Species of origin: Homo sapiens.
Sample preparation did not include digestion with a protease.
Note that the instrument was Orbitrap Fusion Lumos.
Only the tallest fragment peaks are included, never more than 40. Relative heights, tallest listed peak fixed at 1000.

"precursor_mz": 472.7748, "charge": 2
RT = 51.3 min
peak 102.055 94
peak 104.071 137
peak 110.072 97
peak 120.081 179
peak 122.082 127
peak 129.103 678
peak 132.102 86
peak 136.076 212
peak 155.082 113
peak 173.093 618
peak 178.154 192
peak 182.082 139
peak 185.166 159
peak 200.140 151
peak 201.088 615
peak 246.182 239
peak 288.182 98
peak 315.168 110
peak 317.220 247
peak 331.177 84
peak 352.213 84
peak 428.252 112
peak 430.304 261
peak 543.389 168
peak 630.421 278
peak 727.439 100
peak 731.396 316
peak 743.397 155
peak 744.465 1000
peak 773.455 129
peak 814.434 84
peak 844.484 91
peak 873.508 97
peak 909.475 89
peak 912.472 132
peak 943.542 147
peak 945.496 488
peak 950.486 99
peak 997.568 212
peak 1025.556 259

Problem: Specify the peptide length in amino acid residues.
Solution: The peptide is 9 residues long.

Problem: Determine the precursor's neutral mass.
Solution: 943.535 Da, found by subtracting 1.00728 from the m/z and multiplying the difference by 2.

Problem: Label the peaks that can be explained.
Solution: 246.182 -> y2; 317.220 -> y3; 430.304 -> y4; 543.389 -> y5; 630.421 -> y6; 744.465 -> y7; 873.508 -> y8; 201.088 -> b2; 727.439 -> y7-17; 428.252 -> y8-18^2+; 173.093 -> a2; 200.140 -> internal AK; 315.168 -> internal NSL; 102.055 -> imm E

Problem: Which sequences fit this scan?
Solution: AENSLLAKV
Conf.: very high

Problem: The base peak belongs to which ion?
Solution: Identity of m/z 744.465: y7 - the last 7 residues (NSLLAKV), charge 1+.

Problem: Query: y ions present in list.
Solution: y2, y3, y4, y5, y6, y7 and y8.

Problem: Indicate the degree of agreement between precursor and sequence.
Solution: The calculated m/z equals 472.7742; accordingly, the error equals +1.3 ppm.

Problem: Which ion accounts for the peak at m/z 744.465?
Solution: The peak at m/z 744.465 is y7: the last 7 residues (NSLLAKV), charge 1+.